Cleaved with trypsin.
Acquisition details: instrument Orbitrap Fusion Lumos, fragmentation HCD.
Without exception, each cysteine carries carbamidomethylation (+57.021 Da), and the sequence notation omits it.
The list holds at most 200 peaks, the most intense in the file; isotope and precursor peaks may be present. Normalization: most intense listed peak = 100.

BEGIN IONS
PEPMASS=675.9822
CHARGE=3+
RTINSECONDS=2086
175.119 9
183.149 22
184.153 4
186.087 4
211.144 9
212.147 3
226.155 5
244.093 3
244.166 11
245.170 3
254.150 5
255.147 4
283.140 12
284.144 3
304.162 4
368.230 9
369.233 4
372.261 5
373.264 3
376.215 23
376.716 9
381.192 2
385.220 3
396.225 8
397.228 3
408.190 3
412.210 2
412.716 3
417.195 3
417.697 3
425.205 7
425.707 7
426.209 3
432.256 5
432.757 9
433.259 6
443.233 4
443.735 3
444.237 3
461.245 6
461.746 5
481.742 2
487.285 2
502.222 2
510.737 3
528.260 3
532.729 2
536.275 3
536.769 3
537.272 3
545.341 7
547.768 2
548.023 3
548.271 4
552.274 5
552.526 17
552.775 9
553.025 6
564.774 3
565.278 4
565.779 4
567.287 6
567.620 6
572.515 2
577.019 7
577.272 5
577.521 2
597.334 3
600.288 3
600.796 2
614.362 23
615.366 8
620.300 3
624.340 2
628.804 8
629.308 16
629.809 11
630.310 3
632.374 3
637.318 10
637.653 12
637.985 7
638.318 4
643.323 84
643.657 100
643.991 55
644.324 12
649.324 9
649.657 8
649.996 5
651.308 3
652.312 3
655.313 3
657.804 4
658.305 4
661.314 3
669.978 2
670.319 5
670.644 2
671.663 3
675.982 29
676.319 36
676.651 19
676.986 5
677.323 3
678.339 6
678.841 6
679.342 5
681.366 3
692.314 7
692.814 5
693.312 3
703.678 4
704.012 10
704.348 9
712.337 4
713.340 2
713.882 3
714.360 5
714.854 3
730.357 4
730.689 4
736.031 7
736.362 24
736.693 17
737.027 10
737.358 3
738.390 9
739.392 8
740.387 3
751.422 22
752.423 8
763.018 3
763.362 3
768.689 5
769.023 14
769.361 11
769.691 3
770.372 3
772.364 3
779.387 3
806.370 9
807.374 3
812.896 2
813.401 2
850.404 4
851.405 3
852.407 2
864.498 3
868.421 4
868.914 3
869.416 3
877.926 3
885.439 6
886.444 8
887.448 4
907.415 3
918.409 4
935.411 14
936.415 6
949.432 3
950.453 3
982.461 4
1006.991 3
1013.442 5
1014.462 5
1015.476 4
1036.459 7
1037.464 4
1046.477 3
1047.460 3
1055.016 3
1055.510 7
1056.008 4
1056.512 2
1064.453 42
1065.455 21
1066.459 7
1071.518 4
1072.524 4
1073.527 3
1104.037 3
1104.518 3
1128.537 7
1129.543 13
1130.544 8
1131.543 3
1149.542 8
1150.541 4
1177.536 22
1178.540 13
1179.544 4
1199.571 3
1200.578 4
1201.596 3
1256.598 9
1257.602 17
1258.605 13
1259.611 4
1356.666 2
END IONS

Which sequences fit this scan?
LDREYEEEIHS(ph)LKER (0.99)

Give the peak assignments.
mz,ion
643.657,p-H3PO4^3 13C
643.323,p-H3PO4^3
643.991,p-H3PO4^3 13C2
1064.453,b8
676.319,p^3 13C
675.982,p^3
614.362,y5-H3PO4
376.215,y6-H3PO4^2
1177.536,b9
751.422,y6-H3PO4
1065.455,b8 13C
676.651,p^3 13C2
935.411,b7
1178.540,b9 13C
644.324,p-H3PO4^3 13C3
432.757,y7-H3PO4^2
376.716,y6-H3PO4^2 13C
175.119,y1
806.370,b6
752.423,y6-H3PO4 13C
1149.542,a9
615.366,y5-H3PO4 13C
425.205,y6^2
545.341,y4
1036.459,a8
692.314,b11-H3PO4^2
1066.459,b8 13C2
425.707,y6^2 13C
936.415,b7 13C
433.259,y7-H3PO4^2 13C
670.319,p-H2O^3 13C
432.256,y3
692.814,b11-H3PO4^2 13C
676.986,p^3 13C3
658.305,b10^2 13C
1179.544,b9 13C2
1037.464,a8 13C
657.804,b10^2
304.162,y2
1150.541,a9 13C
712.337,y5
426.209,y6^2 13C2
807.374,b6 13C
385.220,b3
693.312,b11-H3PO4^2 13C2
907.415,a7
864.498,y7-H3PO4
481.742,y7^2
713.340,y5 13C
813.401,b13-H3PO4^2 13C
532.729,b8^2
669.978,p-H2O^3
812.896,b13-H3PO4^2

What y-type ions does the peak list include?
y1, y2, y3, y4, y5, y6 and y7.